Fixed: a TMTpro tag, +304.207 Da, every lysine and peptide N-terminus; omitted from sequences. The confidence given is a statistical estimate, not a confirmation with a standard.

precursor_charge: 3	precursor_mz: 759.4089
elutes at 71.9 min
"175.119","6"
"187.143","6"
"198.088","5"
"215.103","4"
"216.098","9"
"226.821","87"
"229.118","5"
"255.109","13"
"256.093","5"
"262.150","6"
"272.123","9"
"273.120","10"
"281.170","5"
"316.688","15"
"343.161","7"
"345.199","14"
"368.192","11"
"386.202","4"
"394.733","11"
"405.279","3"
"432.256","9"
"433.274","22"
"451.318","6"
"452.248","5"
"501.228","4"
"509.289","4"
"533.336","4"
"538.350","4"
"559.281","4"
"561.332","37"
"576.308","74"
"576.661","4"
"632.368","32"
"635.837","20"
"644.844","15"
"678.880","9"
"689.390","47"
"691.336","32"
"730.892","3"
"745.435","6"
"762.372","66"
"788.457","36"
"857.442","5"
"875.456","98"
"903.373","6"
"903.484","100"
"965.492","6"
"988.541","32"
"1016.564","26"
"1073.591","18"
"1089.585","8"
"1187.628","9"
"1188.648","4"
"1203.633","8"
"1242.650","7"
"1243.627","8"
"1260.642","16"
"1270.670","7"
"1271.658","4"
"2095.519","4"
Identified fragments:
| m/z | ion |
|---|---|
| 903.484 | b6 |
| 875.456 | y9 |
| 576.308 | y6 |
| 762.372 | y8 |
| 689.390 | b4 |
| 561.332 | b2 |
| 788.457 | b5 |
| 988.541 | y10 |
| 691.336 | y7 |
| 632.368 | b3 |
| 1016.564 | b7 |
| 433.274 | b1 |
| 1073.591 | b8 |
| 1260.642 | y13 |
| 255.109 | internal GNT-H2O |
| 273.120 | internal GNT |
| 216.098 | internal NT |
| 1187.628 | b9 |
| 272.123 | internal GVD |
| 432.256 | y4 |
| 1243.627 | y13-NH3 |
| 1203.633 | y12 |
| 1089.585 | y11 |
| 343.161 | internal AGVD |
| 1242.650 | y13-H2O |
| 1270.670 | b10-H2O |
| 175.119 | y1 |
| 262.150 | y2 |
| 229.118 | internal DI |
| 857.442 | y9-H2O |
| 198.088 | internal NT-H2O |
| 1271.658 | b10-NH3 |
| 533.336 | a2 |
| 559.281 | y6-NH3 |
| 386.202 | internal IGNT |
| 215.103 | internal VD |
| 405.279 | a1 |
Suggested sequence: QQAGVDIGNTIIADGSGLSR (prob. 99%)
Mods: only the fixed ones
Chemical formula: C89[13C]7H163N27[15N]2O34
Precursor mass error: -1.9 ppm
Explained intensity: 76%
Backbone bonds with an ion: 17 of 19
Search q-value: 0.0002
Neutral mass: 2275.205 Da
Order not shown by the fragments: G15-S16, G17-L18

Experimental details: The proteins had been digested by trypsin. The instrument in this experiment was Orbitrap Fusion Lumos.